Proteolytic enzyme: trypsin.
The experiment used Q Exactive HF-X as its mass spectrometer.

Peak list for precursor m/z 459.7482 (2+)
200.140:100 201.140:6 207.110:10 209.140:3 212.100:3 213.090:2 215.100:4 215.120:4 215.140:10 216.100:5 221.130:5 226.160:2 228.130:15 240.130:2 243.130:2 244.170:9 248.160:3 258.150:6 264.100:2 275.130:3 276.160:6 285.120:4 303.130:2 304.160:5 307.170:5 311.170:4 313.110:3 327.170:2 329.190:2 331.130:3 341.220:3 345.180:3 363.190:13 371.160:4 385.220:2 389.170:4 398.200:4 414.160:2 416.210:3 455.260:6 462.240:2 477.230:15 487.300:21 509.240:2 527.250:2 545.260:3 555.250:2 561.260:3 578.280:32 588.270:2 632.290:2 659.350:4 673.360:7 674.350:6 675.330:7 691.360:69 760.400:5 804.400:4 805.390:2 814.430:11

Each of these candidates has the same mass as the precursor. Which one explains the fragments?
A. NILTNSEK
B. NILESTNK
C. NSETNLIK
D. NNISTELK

Option A: NILTNSEK. b and y ions matched to peaks: 7 for A, 4 for B, 2 for C and 0 for D.

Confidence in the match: 0.98
Fragment annotation: {"a2": 200.140, "int LT": 215.140, "int TN": 216.100, "b2": 228.130, "y2-H2O": 258.150, "y2": 276.160, "int TNS-H2O": 285.120, "int TNS": 303.130, "b3": 341.220, "y3-H2O": 345.180, "y3": 363.190, "y4": 477.230, "y5-NH3": 561.260, "y5": 578.280, "y6-H2O": 673.360, "y6": 691.360}